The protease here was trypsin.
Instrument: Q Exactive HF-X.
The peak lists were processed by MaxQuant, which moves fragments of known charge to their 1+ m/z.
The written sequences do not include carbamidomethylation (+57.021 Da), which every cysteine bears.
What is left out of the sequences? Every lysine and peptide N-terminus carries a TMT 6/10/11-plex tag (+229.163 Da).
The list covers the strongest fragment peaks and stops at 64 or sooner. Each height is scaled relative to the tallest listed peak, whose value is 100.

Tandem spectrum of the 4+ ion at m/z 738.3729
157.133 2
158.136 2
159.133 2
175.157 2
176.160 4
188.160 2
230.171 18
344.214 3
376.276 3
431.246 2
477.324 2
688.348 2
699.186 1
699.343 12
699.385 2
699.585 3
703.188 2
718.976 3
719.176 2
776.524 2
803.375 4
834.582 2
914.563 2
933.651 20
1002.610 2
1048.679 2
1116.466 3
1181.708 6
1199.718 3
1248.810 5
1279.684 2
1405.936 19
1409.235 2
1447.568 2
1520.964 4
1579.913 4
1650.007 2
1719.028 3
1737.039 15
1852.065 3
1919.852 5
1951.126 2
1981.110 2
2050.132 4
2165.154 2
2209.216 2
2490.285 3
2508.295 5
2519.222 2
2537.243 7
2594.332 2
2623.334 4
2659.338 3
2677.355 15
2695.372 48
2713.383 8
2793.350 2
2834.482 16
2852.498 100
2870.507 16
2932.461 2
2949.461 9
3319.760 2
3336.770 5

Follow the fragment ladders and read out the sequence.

A neutral mass of 2949.462 Da follows from the precursor at m/z 738.3729 with charge 4+.

y series, read from the C-terminus, starting from water plus a proton (19.018):
y1 376.276: +357.258 = K(+229.16)
y2 477.324: +101.048 = T
y3 834.582: +357.258 = K(+229.16)
y4 933.651: +99.069 = V
y5 1048.679: +115.028 = D
y6 1405.936: +357.257 = K(+229.16)
y7 1520.964: +115.028 = D
y8 1650.007: +129.043 = E
y9 1737.039: +87.032 = S
y10 1852.065: +115.026 = D
y11 1981.110: +129.045 = E
Spacing between the final y ion and MH+: 969.36 = a gap, left open

b series, reading in from the N-terminus, initial value a proton (1.007):
b1 344.214: +343.207 = N with the terminal +229.16
b2 431.246: +87.032 = S
b4 688.348: +257.102 = a gap that may be A + W, or C(+57.02) + P, or E + Q (this step gives no order)
b5 803.375: +115.027 = D

Between the cleavages of b 803.375 and y 1981.110, by the precursor mass: 166.99 = S(+79.97)

Combined: NS<gap 257.102>DS(ph)EDSEDKDVKTK. These steps give only the mass of each gap.

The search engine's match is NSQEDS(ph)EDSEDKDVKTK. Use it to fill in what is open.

- QE: calculated 257.101, observed 257.102
The peptide's calculated mass is 2949.463 Da.

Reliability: 0.95
Ion assignments: 230.17 cleaved tag, 344.21 b1, 376.28 y1, 431.25 b2, 477.32 y2, 688.35 b4, 803.38 b5, 834.58 y3, 933.65 y4, 1048.68 y5, 1116.47 b8-H3PO4, 1405.94 y6, 1447.57 b11-H3PO4, 1520.96 y7, 1650.01 y8, 1719.03 y9-H2O, 1737.04 y9, 1852.07 y10, 1919.85 b13-H3PO4, 1981.11 y11, 2050.13 y12-H3PO4, 2165.15 y13-H3PO4